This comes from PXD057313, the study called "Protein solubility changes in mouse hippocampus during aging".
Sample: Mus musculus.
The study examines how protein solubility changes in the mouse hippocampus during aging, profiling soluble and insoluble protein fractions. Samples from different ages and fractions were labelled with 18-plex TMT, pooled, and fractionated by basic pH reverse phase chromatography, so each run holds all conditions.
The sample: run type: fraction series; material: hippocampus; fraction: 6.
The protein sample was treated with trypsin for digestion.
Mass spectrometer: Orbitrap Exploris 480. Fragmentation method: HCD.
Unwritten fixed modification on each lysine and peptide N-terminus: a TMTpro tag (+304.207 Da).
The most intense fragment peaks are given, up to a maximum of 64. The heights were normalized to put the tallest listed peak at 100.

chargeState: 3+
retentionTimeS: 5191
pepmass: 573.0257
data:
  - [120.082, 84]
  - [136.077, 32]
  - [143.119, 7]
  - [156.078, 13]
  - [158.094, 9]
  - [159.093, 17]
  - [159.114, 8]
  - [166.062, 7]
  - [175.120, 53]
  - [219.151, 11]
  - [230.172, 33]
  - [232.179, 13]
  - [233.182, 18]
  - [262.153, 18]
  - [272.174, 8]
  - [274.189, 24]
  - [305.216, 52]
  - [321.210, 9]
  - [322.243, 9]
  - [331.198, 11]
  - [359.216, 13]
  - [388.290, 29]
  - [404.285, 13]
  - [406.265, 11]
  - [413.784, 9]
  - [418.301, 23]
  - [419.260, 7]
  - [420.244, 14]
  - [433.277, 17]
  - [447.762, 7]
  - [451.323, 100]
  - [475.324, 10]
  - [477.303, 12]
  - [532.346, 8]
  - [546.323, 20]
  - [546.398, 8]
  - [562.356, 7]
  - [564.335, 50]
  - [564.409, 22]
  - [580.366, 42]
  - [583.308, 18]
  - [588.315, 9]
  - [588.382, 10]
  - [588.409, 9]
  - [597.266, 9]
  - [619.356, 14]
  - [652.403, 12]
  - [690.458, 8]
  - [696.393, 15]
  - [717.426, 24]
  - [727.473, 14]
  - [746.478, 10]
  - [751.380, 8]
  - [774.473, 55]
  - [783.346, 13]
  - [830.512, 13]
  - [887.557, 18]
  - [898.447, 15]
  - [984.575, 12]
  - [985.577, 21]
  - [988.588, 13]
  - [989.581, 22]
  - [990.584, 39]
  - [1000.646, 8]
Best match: TASPIILHEK (prob. 99%)
Mods: only the fixed ones; Theoretical neutral mass: 1716.0431 Da; Error: +7.1 ppm; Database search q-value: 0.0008; From protein: Mediator of RNA polymerase II transcription subunit 1 (Med1, Q925J9)
Annotation: 451.32 is y1, 580.37 is y2, 717.43 is y3, 359.22 is y3++, 830.51 is y4, 406.27 is b1, 477.30 is b2, 564.34 is b3, 774.47 is b5, 887.56 is b6, 1000.65 is b7, 562.36 is y2-H2O, 546.32 is b3-H2O, 746.48 is a5, 305.22 is intact tag